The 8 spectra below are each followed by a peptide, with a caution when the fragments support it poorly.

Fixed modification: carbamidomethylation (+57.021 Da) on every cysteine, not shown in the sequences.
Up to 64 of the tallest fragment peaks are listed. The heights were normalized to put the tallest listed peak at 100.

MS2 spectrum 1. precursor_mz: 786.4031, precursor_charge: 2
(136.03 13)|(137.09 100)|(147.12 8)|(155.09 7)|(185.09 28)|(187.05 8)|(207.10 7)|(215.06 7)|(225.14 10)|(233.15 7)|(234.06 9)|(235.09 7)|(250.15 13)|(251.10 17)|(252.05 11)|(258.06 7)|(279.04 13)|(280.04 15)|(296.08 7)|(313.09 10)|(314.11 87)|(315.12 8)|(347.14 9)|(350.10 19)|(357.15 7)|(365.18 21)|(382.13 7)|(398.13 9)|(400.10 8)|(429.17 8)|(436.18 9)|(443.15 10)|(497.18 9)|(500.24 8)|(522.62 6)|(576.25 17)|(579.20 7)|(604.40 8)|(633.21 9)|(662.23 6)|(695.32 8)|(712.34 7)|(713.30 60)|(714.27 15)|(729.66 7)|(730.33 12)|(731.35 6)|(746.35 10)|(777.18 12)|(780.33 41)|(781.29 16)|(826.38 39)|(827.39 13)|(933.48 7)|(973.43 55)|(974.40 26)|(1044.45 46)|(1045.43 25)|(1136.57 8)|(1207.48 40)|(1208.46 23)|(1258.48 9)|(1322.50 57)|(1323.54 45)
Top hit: LK[Label:13C(6)15N(2)]DYAFIHFDER[Label:13C(6)15N(4)]
Probability: 99%
Other contenders: none close
Explained peaks:
mz,ion
314.11,y2
713.30,y5
1322.50,y10
973.43,y7
1044.45,y8
1323.54,y10 13C
1207.48,y9
826.38,y6
185.09,y1
974.40,y7 13C
1045.43,y8 13C
1208.46,y9 13C
365.18,b3
576.25,y4
714.27,y5 13C
250.15,b2
136.03,imm(Y)
827.39,y6 13C
777.18,precursor-H2O(2+)
730.33,y11(2+)
746.35,b6
347.14,b3-H2O
1258.48,b10
500.24,a4
429.17,y3
695.32,y5-H2O
604.40,y9(2+)
233.15,b2-NH3
296.08,y2-H2O
662.23,y10(2+)
522.62,y8(2+)

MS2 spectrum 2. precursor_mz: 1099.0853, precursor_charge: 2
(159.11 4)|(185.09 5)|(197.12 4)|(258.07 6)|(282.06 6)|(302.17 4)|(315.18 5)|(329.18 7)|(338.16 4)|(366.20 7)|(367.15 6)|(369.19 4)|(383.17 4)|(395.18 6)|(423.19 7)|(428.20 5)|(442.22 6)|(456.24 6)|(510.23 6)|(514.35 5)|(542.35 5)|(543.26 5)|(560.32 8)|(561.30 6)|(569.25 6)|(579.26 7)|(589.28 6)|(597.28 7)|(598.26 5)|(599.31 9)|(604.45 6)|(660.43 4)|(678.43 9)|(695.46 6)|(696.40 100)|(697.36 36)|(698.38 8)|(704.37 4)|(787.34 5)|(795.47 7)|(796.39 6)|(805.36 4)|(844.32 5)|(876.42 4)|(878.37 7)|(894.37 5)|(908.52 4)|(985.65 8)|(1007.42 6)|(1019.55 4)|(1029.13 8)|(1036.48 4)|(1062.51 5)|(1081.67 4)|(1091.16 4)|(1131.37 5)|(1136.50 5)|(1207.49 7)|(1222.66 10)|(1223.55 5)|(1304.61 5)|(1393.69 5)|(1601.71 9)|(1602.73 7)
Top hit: no reliable match

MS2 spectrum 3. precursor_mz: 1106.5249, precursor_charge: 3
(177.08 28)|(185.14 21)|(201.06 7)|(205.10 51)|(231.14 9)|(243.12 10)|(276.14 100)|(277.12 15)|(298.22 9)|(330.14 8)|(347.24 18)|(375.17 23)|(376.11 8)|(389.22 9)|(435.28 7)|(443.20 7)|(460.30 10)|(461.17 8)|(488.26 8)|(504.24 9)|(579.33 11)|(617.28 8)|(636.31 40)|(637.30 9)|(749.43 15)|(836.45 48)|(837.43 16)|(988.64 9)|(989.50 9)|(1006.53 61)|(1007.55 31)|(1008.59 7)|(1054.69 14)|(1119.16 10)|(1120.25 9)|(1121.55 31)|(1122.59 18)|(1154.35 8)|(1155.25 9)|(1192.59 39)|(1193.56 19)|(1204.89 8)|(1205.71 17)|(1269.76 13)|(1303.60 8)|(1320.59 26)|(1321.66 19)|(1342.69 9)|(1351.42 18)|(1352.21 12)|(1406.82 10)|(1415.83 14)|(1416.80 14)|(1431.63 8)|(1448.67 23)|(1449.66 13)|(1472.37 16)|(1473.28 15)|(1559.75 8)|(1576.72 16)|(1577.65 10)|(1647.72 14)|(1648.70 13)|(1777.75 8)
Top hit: GFAVLEYETAEMAEEAQQQADGLSLGGSHLR[Label:13C(6)15N(4)]
Probability: 99%
Other contenders: none close
Explained peaks:
mz,ion
276.14,b3
1006.53,y10
205.10,b2
836.45,y8
636.31,y6
1192.59,y12
1007.55,y10 13C
1121.55,y11
177.08,a2
1320.59,y13
375.17,b4
1448.67,y14
185.14,y1
1193.56,y12 13C
1321.66,y13 13C
1122.59,y11 13C
1351.42,y25(2+)
837.43,y8 13C
1472.37,y27(2+)
1576.72,y15
749.43,y7
1054.69,y20(2+) or b19-H2O(2+)
1415.83,y26(2+)
1647.72,y16
1269.76,y24(2+)
1449.66,y14 13C
1648.70,y16 13C
579.33,y5
1577.65,y15 13C
460.30,a5
1406.82,y26-H2O(2+)
1119.16,y21(2+)
637.30,y6 13C
504.24,y4-H2O or y10(2+)
298.22,y2
1431.63,y14-NH3
1559.75,y15-NH3
1154.35,y22(2+)
617.28,b6
1204.89,y23(2+)
488.26,b5
1303.60,y13-NH3
376.11,b4 13C
435.28,y3

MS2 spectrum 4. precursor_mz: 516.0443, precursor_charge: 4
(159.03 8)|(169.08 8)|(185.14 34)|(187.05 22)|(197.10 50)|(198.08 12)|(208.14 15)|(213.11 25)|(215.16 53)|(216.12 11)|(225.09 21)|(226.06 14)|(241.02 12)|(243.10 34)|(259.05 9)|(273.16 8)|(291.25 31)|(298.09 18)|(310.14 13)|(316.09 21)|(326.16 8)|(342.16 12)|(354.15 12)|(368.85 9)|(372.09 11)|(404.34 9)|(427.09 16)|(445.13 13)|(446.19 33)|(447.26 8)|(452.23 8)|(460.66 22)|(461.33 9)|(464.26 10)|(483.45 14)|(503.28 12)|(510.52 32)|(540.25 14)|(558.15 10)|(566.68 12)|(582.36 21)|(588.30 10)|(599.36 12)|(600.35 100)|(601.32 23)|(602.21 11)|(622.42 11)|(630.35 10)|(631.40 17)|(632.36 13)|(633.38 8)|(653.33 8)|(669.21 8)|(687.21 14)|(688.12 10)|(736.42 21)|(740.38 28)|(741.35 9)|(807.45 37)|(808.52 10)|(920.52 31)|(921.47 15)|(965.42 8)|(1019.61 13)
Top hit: EIEGEEIEIVLAK[Label:13C(6)15N(2)]PPDK[Label:13C(6)15N(2)]K[Label:13C(6)15N(2)]
Probability: 99%
Other contenders: none close
Explained peaks:
mz,ion
600.35,y5
215.16,a2
807.45,y7
243.10,b2
510.52,y9(2+)
291.25,y2
920.52,y8
601.32,y5 13C
225.09,b2-H2O
582.36,y5-H2O
736.42,y6
631.40,y11(2+)
921.47,y8 13C
687.21,b6
1019.61,y9
354.15,b3-H2O
503.28,y4
372.09,b3
558.15,b5
808.52,y7 13C
404.34,y7(2+)
368.85,y6(2+)
669.21,b6-H2O
273.16,y2-H2O

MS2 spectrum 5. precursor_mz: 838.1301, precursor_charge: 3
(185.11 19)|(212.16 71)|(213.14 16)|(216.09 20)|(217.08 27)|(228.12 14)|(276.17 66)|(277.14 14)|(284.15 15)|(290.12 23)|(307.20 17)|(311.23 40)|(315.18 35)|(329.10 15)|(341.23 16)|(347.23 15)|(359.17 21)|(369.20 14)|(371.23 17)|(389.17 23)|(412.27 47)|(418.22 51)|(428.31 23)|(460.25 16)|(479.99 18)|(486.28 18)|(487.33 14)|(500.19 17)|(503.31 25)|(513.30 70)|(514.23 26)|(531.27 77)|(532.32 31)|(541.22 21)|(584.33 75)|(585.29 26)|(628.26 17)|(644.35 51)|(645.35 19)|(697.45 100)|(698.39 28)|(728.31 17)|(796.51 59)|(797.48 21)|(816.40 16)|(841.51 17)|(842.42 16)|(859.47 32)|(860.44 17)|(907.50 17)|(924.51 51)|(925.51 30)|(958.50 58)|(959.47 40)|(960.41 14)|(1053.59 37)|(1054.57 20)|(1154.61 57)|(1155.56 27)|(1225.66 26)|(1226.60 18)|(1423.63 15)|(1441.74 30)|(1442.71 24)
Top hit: AAFQIISQVISEATEQVLATTVGK[Label:13C(6)15N(2)]
Probability: 99%
Other contenders: none close
Explained peaks:
mz,ion
697.45,y7
531.27,b5
584.33,y6
212.16,y2
513.30,y5
796.51,y8
958.50,b9
1154.61,y11
924.51,y9
418.22,b4
644.35,b6 or b12(2+)
412.27,y4
311.23,y3
959.47,b9 13C
1053.59,y10
859.47,b8
532.32,b5 13C
1441.74,y14
925.51,y9 13C
698.39,y7 13C
1155.56,y11 13C
1225.66,y12
585.29,y6 13C
503.31,a5
1442.71,y14 13C
290.12,b3
797.48,y8 13C
1226.60,y12 13C
860.44,b8 13C
841.51,b8-H2O
907.50,y9-NH3

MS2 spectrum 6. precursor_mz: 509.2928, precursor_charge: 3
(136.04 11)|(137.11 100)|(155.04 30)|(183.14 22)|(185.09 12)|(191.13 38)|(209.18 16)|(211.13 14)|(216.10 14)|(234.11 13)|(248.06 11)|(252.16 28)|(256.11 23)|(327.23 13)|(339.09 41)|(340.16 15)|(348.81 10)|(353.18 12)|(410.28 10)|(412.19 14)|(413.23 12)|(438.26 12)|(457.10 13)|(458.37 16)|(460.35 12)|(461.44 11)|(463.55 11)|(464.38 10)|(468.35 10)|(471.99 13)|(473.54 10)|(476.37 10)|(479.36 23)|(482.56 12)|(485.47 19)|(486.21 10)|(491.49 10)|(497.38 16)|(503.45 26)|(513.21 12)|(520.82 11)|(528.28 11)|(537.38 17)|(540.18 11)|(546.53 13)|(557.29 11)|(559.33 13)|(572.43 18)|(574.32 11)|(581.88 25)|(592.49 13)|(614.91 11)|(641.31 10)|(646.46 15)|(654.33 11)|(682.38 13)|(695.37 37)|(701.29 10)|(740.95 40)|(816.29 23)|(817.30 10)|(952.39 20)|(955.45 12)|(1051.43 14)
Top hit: K[Label:13C(6)15N(2)]PLQVK[Label:13C(6)15N(2)]DESSAATK[Label:13C(6)15N(2)]
Probability: 99%
Other contenders: none close
Explained peaks:
mz,ion
137.11,y1-H2O
695.37,y13(2+)
155.04,y1
503.45,precursor-H2O(3+)
816.29,y8
256.11,y2
952.39,y9
1051.43,y10
216.10,b2-H2O
234.11,b2
327.23,y3
682.38,a6
557.29,b5-NH3
574.32,b5
817.30,y8 13C
701.29,y7

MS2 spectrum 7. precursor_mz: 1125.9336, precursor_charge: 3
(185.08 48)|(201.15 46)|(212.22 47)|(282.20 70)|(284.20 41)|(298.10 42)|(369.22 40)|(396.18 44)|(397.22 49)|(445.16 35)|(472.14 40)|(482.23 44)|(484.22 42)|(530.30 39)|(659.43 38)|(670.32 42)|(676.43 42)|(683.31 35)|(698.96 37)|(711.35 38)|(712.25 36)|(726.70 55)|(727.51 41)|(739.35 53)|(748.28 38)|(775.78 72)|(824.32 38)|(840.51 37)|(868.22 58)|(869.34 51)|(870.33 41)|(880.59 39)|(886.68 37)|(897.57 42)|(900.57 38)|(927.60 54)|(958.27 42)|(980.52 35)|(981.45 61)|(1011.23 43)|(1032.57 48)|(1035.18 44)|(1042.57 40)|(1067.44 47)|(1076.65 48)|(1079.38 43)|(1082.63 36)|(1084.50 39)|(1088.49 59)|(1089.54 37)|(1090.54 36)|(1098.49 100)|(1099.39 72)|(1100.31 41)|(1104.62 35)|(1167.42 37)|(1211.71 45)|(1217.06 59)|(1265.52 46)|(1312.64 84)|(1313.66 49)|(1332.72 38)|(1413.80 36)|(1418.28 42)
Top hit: unidentified

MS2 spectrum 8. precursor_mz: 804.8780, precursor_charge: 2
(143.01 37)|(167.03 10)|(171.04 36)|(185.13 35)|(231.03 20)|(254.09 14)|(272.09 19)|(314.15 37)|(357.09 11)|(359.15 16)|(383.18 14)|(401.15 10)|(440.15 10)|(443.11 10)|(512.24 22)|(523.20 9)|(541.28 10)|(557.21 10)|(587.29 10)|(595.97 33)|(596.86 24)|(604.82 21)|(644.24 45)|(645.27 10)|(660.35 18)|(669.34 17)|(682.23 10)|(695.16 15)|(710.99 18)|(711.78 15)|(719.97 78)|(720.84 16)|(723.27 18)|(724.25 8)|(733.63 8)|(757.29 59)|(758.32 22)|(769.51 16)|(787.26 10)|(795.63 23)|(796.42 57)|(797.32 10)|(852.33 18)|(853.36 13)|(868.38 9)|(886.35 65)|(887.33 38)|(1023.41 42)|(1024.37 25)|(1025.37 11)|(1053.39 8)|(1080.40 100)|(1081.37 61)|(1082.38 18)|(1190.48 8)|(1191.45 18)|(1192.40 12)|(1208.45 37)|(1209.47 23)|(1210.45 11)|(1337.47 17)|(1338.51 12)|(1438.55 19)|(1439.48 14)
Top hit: AVTEQGHELSNEER[Label:13C(6)15N(4)]
Probability: 99%
Other contenders: none close
Explained peaks:
mz,ion
1080.40,y9
719.97,y12(2+)
886.35,y7
1081.37,y9 13C
757.29,y6
644.24,y5
1023.41,y8
887.33,y7 13C
314.15,y2
143.01,a2
1208.45,y10
171.04,b2
185.13,y1
1024.37,y8 13C
1209.47,y10 13C
795.63,precursor-H2O(2+)
758.32,y6 13C
512.24,b5-NH3 or y8(2+)
604.82,y10(2+)
272.09,b3
1438.55,y12
660.35,y11-H2O(2+)
1191.45,y10-NH3
852.33,b8
723.27,b7
669.34,y11(2+)
1337.47,y11
769.51,y13(2+)
254.09,b3-H2O
383.18,b4-H2O
1439.48,y12 13C
853.36,b8 13C
1192.40,y10-NH3 13C
1338.51,y11 13C
645.27,y5 13C
443.11,y3
401.15,b4
167.03,y1-H2O
557.21,y4
868.38,y7-H2O
1190.48,y10-H2O
724.25,b7 13C

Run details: Derived from Homo sapiens. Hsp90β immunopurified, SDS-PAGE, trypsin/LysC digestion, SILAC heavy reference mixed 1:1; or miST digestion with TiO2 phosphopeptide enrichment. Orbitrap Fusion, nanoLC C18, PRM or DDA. The instrument was Orbitrap Fusion. MS2 resolution: low (0.5 m/z tolerance).